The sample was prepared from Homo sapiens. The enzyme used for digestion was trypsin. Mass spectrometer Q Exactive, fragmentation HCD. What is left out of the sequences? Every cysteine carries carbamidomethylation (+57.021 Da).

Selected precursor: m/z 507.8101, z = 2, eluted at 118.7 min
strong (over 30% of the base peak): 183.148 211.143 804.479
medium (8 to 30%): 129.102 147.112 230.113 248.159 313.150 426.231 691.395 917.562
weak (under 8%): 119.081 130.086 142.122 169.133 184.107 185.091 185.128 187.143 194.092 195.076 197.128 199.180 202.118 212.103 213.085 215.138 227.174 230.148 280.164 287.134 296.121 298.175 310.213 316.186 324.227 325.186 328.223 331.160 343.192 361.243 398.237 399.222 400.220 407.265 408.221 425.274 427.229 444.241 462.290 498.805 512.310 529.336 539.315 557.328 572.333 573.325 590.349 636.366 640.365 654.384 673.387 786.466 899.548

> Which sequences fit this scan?
PILTQTLTK
Match confidence: 99%

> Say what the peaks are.
y(1)-H2O (129.102), y(1)-NH3 (130.086), y(1) (147.112), a(2) (183.148), int LT-CO (187.143), int LT-H2O (197.128), int IL-CO (199.180), int TQ-CO (202.118), b(2) (211.143), int TQ-H2O (212.103), int LT (215.138), int IL (227.174), int TQ (230.113), y(2)-H2O (230.148), y(2) (248.159), int TLT-H2O (298.175), int ILT-H2O (310.213), int TQT-H2O (313.150), int TLT (316.186), b(3) (324.227), int ILT (328.223), int TQT (331.160), y(3) (361.243), b(4)-H2O (407.265), b(4) (425.274), int LTQT (444.241), y(4) (462.290), precursor-H2O++ (498.805), y(5)-H2O (572.333), y(5)-NH3 (573.325), y(5) (590.349), b(6)-H2O (636.366), b(6) (654.384), y(6)-H2O (673.387), y(6) (691.395), y(7)-H2O (786.466), y(7) (804.479), y(8)-H2O (899.548), y(8) (917.562)

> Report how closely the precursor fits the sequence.
By calculation the m/z is 507.8133, which means an error of -6.4 ppm.